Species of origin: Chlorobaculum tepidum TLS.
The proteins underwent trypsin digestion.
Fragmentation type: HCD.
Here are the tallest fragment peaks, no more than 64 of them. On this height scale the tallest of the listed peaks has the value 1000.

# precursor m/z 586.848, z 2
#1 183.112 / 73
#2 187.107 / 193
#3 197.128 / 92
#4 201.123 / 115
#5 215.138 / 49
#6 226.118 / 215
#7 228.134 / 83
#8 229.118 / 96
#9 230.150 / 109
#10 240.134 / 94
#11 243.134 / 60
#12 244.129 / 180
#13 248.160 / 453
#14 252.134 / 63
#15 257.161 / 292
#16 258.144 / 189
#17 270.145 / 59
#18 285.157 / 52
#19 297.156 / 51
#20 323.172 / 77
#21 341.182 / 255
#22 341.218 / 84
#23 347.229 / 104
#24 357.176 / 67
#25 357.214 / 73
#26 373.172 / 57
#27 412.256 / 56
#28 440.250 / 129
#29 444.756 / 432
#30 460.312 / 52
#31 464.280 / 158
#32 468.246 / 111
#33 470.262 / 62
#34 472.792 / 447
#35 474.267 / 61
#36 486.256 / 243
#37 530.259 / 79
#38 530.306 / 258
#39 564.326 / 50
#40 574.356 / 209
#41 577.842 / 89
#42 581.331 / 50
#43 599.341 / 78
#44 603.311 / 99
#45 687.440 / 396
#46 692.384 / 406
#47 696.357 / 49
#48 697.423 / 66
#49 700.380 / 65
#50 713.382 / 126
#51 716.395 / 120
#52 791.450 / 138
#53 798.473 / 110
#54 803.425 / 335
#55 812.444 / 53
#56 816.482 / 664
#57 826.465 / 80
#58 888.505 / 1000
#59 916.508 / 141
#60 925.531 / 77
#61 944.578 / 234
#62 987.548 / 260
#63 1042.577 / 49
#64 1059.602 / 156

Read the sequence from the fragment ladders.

Precursor at m/z 586.848 and 2+, hence neutral mass 1171.681 Da.

Take water plus a proton (19.018) as the start and read the y series from the C-terminus:
y2 248.160: +229.142 = perhaps K + T (order unknown)
y3 347.229: +99.069 = V
y4 460.312: +113.083 = L/I
y5 574.356: +114.044 = N
y6 687.440: +113.084 = L/I
y7 816.482: +129.042 = E
y8 944.578: +128.096 = K
y9 1059.602: +115.024 = D
From the last y ion to the intact peptide (MH+): 113.09 = L/I

b ions: N-terminus first, starting mass one proton (1.007):
b2 229.118: +228.111 = perhaps D + L/I, or E + V, or M + P (order unknown)
b3 357.214: +128.096 = K
b4 486.256: +129.042 = E
b5 599.341: +113.085 = L/I
b6 713.382: +114.041 = N
b7 826.465: +113.083 = L/I
b8 925.531: +99.066 = V
Remaining mass between the last b ion and MH+ - H2O: 229.15 = perhaps K + T (order unknown)

What the steps support is LDKELNLV<gap 229.142>; they leave the rest open. Read L as L or I.

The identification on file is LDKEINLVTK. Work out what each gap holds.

TK weighs 229.143, for the gap of 229.142.
Total: 1171.681 Da calculated, 1171.681 Da from the precursor.

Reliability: 99%
Explained peaks:
m/z 816.482: y7
m/z 248.160: y2
m/z 472.792: y8^2
m/z 687.440: y6
m/z 530.306: y9^2
m/z 486.256: b4
m/z 944.578: y8
m/z 574.356: y5
m/z 258.144: int(KE)
m/z 244.129: int(DK)
m/z 464.280: y8-NH3^2
m/z 1059.602: y9
m/z 713.382: b6
m/z 201.123: a2
m/z 468.246: b4-H2O
m/z 798.473: y7-H2O
m/z 230.150: y2-H2O
m/z 347.229: y3
m/z 229.118: b2
m/z 240.134: int(KE-H2O)
m/z 577.842: parent-H2O^2
m/z 341.218: int(INL)
m/z 228.134: int(IN)
m/z 826.465: b7
m/z 599.341: b5
m/z 925.531: b8
m/z 357.214: b3
m/z 357.176: int(EIN)
m/z 470.262: int(EINL)
m/z 243.134: int(EI)
m/z 373.172: int(DKE)
m/z 460.312: y4
m/z 581.331: b5-H2O
m/z 696.357: b6-NH3
m/z 215.138: int(EI-CO)
m/z 1042.577: y9-NH3